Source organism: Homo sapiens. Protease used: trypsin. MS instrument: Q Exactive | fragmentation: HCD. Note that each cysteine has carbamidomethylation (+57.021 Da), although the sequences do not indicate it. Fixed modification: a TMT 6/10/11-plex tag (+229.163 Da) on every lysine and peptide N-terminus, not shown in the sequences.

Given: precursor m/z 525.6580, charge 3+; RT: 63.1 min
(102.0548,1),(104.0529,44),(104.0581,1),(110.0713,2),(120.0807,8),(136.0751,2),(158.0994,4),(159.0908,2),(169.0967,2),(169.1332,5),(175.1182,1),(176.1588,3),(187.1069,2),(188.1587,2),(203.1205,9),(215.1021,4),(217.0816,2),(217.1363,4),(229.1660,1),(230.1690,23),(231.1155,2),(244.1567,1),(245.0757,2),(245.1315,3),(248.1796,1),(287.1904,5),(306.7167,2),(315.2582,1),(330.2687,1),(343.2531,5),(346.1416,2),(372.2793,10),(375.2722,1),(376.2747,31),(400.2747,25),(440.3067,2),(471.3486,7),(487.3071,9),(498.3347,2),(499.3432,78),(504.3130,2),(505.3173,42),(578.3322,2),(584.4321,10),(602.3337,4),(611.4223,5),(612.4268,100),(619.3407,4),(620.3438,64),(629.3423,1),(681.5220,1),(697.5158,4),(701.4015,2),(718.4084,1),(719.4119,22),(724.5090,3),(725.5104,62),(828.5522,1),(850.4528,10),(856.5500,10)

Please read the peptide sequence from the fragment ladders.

From precursor m/z 525.6580 and charge 3+, the neutral mass comes to 1573.952 Da.

y ladder, starting at 19.018 for water plus a proton, read from the C-terminus:
y1 376.2747: +357.2569 = K(+229.16)
y2 505.3173: +129.0426 = E
y3 620.3438: +115.0265 = D
y4 719.4119: +99.0681 = V
y5 850.4528: +131.0409 = M
Gap between the last y ion and the whole peptide (MH+): 724.51 = a stretch of undetermined residues

b series, N-terminal residue first, counted from a proton (1.007):
b1 287.1904: +286.1831 = G with the terminal +229.16
b2 400.2747: +113.0843 = L/I
b3 499.3432: +99.0685 = V
b4 612.4268: +113.0836 = L/I
b5 725.5104: +113.0836 = L/I
b6 856.5500: +131.0396 = M

The match is GIVILMVDEK (calculated mass 1573.952 Da). Telling L from I takes more than these masses.

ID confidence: 0.99
What each peak is: {"imm(E)": 102.0548, "imm(M)": 104.0529, "int. VD-CO": 187.1069, "int. MV-CO": 203.1205, "int. VD": 215.1021, "int. DE-CO": 217.0816, "int. LM-CO": 217.1363, "cleaved tag": 230.1690, "int. MV": 231.1155, "y2-H2O++": 244.1567, "int. DE": 245.0757, "int. LM": 245.1315, "b1+": 287.1904, "int. MVD": 346.1416, "a2+": 372.2793, "y1+": 376.2747, "b2+": 400.2747, "a3+": 471.3486, "y2-H2O+": 487.3071, "b3+": 499.3432, "y2+": 505.3173, "a4+": 584.4321, "y3-H2O+": 602.3337, "b4+": 612.4268, "y3+": 620.3438, "a5+": 697.5158, "y4-H2O+": 701.4015, "y4+": 719.4119, "b5+": 725.5104, "a6+": 828.5522, "y5+": 850.4528, "b6+": 856.5500}